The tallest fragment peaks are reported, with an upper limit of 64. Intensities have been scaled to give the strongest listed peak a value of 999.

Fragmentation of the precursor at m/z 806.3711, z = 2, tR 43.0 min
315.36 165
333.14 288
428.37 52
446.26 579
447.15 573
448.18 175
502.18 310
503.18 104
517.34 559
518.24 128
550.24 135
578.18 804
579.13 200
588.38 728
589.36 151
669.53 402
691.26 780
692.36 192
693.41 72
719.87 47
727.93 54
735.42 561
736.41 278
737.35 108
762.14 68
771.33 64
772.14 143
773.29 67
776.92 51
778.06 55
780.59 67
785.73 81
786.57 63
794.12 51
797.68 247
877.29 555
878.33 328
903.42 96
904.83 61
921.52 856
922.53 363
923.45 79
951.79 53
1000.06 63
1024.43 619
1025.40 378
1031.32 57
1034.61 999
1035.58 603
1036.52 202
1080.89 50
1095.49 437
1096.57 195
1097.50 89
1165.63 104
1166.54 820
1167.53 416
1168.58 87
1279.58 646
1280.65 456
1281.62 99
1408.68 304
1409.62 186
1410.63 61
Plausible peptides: {"[Gln->pyro-Glu]-QYDGMLDAFAALEGK": "99%"}
Modified residues: cyclisation to pyroglutamate on the N-terminus
Precursor mass error: -0.6 ppm
Explained intensity: 82%
Stretches of unproven order: Q1-Y2, D3-G4, D7-A8, G14-K15
Labelled peaks:
  333.14 y3
  428.37 y4-H2O
  446.26 y4
  517.34 y5
  518.24 y5 M+1
  550.24 a5
  578.18 b5
  579.13 b5 M+1
  588.38 y6
  589.36 y6 M+1
  669.53 y13²⁺
  691.26 b6
  692.36 b6 M+1
  735.42 y7
  736.41 y7 M+1
  797.68 precursor-H2O²⁺
  877.29 b8
  878.33 b8 M+1
  903.42 y9-H2O
  921.52 y9
  922.53 y9 M+1
  1024.43 b9
  1025.40 b9 M+1
  1034.61 y10
  1035.58 y10 M+1
  1095.49 b10
  1096.57 b10 M+1
  1165.63 y11
  1166.54 b11
  1167.53 b11 M+1
  1279.58 b12
  1280.65 b12 M+1
  1408.68 b13
  1409.62 b13 M+1

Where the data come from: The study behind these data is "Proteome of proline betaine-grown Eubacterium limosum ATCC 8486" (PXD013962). The sample analysed here came from Eubacterium limosum. Sample conditions: strain: ATCC 8486; material: cells; medium: defined medium with 50 mM proline betaine; treatment: growth substrate proline betaine. The digest was prepared with trypsin. Tandem mass spectra were obtained on Orbitrap Fusion. MS2 resolution: low (0.5 m/z tolerance).